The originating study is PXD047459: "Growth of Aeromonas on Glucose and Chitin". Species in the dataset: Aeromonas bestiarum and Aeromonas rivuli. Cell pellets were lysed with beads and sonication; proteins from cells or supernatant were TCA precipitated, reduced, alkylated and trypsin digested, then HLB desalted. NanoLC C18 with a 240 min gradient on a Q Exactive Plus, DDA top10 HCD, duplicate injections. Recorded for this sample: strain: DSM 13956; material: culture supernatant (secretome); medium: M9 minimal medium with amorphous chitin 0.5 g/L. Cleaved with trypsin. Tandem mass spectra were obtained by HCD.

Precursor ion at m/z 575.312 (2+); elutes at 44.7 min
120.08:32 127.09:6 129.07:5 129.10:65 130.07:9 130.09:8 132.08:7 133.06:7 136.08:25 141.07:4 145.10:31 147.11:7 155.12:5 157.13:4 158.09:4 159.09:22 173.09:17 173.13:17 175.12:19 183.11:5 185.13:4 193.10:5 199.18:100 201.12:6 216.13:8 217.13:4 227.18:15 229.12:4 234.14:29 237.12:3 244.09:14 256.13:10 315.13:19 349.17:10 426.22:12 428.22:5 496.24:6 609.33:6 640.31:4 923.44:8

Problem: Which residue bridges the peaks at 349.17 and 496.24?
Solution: The gap equals 147.07 and corresponds to phenylalanine (F), which has a residue mass of 147.07.

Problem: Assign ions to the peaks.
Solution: 147.11 (y1), 234.14 (y2), 349.17 (y3), 496.24 (y4), 609.33 (y5), 923.44 (y8), 227.18 (b2), 129.10 (y1-H2O), 130.09 (y1-NH3), 216.13 (y2-H2O), 199.18 (a2), 157.13 (internal-AL-CO), 185.13 (internal-AL), 201.12 (internal-ID-CO), 229.12 (internal-ID), 315.13 (internal-DQA), 428.22 (internal-IDQA), 120.08 (Imm-F)

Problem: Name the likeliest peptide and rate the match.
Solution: LIDQALFDSK
Certainty: very strong

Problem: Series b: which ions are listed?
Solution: b2.

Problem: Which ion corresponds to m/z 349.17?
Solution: The identity of the m/z 349.17 peak is y3: the last 3 residues (DSK), charge 1+.